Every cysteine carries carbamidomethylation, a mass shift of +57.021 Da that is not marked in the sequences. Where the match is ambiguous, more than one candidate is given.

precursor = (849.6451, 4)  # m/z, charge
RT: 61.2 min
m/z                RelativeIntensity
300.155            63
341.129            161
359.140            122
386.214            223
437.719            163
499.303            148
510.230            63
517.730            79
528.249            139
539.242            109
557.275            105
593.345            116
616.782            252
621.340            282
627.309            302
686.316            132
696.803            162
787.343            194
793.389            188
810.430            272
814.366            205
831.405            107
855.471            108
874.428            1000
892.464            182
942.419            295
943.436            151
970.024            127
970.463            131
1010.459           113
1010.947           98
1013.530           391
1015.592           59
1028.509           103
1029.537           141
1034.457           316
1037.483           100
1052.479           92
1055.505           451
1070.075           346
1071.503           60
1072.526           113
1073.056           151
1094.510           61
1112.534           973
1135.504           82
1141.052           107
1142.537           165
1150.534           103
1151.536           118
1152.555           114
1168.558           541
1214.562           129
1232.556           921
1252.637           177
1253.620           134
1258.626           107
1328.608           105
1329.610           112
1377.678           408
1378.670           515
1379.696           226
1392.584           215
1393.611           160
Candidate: AGMAAHFQQLGPPAPGATSNVCPTCPMM(+15.99)LPNR - uncertain / AGMAAHFQQLGPPAPGATSNVCPTCPM(+15.99)MLPNR - uncertain
These differ only in where the modification sits.
Observed mass: 3394.551 Da
Peak assignments for the leading candidate: 341.129 int(CPT-H2O), 359.140 int(CPT), 386.214 y3, 437.719 y7 2+, 499.303 y4, 517.730 y8 2+, 528.249 b10 2+, 539.242 b6, 616.782 y10 2+, 686.316 b7, 696.803 y11 2+, 793.389 b17-NH3 2+, 810.430 y7-CH4SO, 814.366 b8, 874.428 y7, 942.419 b9, 970.463 y8-CH4SO, 1034.457 y8, 1037.483 b10-H2O, 1055.505 b10, 1071.503 y9-CH4SO, 1094.510 b11-H2O, 1112.534 b11, 1135.504 y9, 1142.537 y21 2+, 1168.558 y10-CH4SO, 1214.562 y10-H2O, 1232.556 y10, 1377.678 b14, 1378.670 b14 isotope, 1392.584 y11

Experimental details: This one is from Homo sapiens. Sample details: strain: U2OS; treatment: hydroxyurea; time: 24 h; extract: His10-SUMO-2 conjugate purification (denaturing). The enzyme used for digestion was trypsin. Fragmentation mode: HCD.